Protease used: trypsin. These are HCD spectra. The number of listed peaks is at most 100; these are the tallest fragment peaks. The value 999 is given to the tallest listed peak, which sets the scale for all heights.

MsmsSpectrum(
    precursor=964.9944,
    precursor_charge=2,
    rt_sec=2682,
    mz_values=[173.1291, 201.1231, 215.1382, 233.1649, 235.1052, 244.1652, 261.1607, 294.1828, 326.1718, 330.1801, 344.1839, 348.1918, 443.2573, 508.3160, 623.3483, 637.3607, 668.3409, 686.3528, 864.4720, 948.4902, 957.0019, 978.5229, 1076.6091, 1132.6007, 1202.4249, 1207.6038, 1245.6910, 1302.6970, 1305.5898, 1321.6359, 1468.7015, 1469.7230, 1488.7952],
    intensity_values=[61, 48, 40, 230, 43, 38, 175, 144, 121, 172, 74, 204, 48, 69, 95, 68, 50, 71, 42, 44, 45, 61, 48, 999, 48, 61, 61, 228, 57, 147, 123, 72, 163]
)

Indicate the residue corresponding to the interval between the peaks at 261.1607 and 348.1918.
It works out to 87.0311, which fits serine (S) (residue mass 87.0320).

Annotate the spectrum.
294.1828 y(2) +FK | 508.3160 y(4) +TI | 637.3607 y(5) +E | 864.4720 y(7) +NL | 978.5229 y(8) +N | 1207.6038 y(10) +DN | 1321.6359 y(11) +N | 1468.7015 y(12) +F | 261.1607 b(2) +LF | 348.1918 b(3) +S | 330.1801 b(3)-H2O | 443.2573 b(4)-H2O | 233.1649 a(2) | 326.1718 int. LET-H2O | 344.1839 int. LET

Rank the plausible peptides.
LFSLFNDNNNLETIFK
Chance of being right: 99%

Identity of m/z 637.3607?
What appears at m/z 637.3607 is y(5), namely the last 5 residues (ETIFK), charge 1+.

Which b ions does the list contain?
b2 and b3.

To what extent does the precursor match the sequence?
The m/z calculates to 964.9913, so the error is +3.2 ppm.